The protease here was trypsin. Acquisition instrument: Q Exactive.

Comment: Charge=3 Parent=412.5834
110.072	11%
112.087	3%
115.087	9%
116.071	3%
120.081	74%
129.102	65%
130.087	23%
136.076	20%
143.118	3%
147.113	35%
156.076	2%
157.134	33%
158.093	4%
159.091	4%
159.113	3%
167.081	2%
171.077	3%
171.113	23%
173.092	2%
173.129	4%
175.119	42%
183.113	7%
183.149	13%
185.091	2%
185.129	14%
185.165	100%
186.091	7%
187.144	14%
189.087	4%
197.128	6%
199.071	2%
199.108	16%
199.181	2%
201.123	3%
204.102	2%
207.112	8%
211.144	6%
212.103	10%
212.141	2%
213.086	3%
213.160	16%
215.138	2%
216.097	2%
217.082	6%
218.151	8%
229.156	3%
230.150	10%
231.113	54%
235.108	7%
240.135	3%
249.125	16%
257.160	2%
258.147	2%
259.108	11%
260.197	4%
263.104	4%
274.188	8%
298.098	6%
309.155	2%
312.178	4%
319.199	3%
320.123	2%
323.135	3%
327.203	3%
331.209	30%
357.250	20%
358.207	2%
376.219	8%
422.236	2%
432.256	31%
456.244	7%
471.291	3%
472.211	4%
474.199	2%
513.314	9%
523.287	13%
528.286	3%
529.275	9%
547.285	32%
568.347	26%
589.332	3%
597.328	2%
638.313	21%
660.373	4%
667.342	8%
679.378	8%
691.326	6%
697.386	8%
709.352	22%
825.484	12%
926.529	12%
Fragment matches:
147.113: y1
260.197: y2
357.250: y3
471.291: y4
568.347: y5
697.386: y6
825.484: y7
926.529: y8
213.160: b2
129.102: y1-H2O
130.087: y1-NH3
679.378: y6-H2O
185.165: a2
309.155: int(PNP)
327.203: int(PTK)
422.236: int(PNPI)
456.244: int(PTKE)
667.342: int(PTKEPN)
Putative IDs: {"LVPTKEPNPIK": "confident, 99%"}
Elemental formula: C57H98N14O16
Calculated monoisotopic mass: 1234.7285 Da
Mass error: -0.1 ppm
Explained intensity: 33%
Backbone bonds with an ion: 9 of 10
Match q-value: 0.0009
Observed mass: 1234.728 Da
Residues whose order the peaks leave open: L1-V2
Likely also present: IADFGTAK, 2+, precursor 411.72. Ions: b2 185.129, y2 218.151, y3 319.199, y4 376.219, y5 523.287, y6 638.313, y7 709.352